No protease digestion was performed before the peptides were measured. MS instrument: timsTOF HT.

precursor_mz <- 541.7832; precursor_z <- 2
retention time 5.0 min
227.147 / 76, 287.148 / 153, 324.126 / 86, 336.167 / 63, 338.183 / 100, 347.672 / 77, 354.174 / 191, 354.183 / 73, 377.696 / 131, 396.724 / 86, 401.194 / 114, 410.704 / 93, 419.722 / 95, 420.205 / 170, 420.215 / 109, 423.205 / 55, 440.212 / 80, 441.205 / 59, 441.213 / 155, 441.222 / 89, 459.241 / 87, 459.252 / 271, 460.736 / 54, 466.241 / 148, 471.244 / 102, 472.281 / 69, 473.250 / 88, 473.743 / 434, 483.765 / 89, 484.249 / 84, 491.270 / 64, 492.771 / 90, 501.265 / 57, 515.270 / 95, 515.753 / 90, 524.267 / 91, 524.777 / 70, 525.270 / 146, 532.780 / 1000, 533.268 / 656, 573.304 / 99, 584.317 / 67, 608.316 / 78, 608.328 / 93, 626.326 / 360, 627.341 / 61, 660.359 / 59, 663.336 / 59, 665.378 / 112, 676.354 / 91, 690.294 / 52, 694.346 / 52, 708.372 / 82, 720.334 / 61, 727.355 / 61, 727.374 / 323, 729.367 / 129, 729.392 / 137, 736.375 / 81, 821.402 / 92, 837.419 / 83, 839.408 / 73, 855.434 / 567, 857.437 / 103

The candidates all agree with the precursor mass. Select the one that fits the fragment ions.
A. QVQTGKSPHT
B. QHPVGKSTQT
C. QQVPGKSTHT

Chosen: A (QVQTGKSPHT).

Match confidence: very high, 99%
Fragment annotation:
532.78	p-H2O++
533.27	p-NH3++
855.43	y8
473.74	b9-NH3++
626.33	y6
727.37	y7
354.17	y3
729.39	b7
338.18	b3-H2O
473.25	b9-H2O++
837.42	y8-H2O
440.21	b4-NH3
608.32	y6-H2O
336.17	y3-H2O
441.21	y4
423.21	y4-H2O